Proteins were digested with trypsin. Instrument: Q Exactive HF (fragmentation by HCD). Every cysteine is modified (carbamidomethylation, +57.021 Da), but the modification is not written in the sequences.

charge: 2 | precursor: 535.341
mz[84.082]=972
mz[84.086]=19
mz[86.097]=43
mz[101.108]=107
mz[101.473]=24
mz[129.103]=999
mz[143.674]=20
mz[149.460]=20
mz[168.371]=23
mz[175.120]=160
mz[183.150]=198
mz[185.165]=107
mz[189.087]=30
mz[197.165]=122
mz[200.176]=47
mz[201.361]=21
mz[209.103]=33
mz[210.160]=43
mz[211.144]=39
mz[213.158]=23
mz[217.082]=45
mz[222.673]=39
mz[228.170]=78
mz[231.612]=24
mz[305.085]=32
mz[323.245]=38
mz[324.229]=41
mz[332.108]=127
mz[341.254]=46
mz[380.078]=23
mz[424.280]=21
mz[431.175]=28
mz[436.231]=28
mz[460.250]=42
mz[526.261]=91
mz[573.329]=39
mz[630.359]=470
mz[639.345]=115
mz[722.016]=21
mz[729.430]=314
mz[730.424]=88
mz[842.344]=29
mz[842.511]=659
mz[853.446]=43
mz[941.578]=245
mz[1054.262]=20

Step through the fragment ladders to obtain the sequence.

Precursor m/z = 535.341, charge = 2+, neutral mass = 1068.667 Da.

y series, C-terminal end first, starting from the mass of water plus a proton (19.018):
y1 175.120: +156.102 = R
y? 460.250: +285.130 = a gap that could be E + R, or V + W
y? 573.329: +113.079 = L/I
y? 630.359: +57.030 = G
y? 729.430: +99.071 = V
y? 842.511: +113.081 = L/I
y? 941.578: +99.067 = V
Subtract the last y ion from the whole peptide (MH+): 128.10 = K

b series from the N-terminal end, starting value H+ (1.007):
b2 228.170: +227.163 = a gap that could be K + V
b3 341.254: +113.084 = L/I

What the steps support is KVLVGL[285.130 Da]R; they leave the rest open. I and L are not distinguished.

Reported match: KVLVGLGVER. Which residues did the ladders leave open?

GVE accounts for the 285.130 gap (calc. 285.132).
Whole peptide: calculated 1068.666 Da, measured 1068.667.

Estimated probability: 99%
Identified fragments:
immonium K-NH3: 84.082
immonium L/I: 86.097
a(1): 101.108
y(1): 175.120
int(VL-CO): 185.165
a(2): 200.176
b(2)-H2O: 210.160
b(2)-NH3: 211.144
int(VL): 213.158
b(2): 228.170
b(3)-H2O: 323.245
b(3)-NH3: 324.229
b(3): 341.254
y(4): 460.250
y(5): 573.329
y(6): 630.359
y(7): 729.430
y(8): 842.511
y(9): 941.578